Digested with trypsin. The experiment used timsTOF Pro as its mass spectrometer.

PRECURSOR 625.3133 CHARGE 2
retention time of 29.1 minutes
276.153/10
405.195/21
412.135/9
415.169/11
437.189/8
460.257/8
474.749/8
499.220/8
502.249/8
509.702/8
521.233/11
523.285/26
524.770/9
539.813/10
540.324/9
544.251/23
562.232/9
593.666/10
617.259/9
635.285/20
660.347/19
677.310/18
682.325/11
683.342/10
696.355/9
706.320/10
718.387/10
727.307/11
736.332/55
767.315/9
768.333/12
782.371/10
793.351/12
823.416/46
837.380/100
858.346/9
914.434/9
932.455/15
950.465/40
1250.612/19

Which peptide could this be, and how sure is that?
{"EGILTTTEEEK": "secure"}

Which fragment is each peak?
- y7, 837.380
- y6, 736.332
- y8, 950.465
- y3, 405.195
- y5, 635.285
- y8-H2O, 932.455
- y2, 276.153

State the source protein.
Ig-like domain-containing protein (A0A8C7VBR5, Oncorhynchus mykiss), residues 54 to 64; it is shared, with other genes numbering 1.

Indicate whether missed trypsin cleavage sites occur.
Zero.

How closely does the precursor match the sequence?
Calculated m/z 625.3115 implies an error of +2.8 ppm.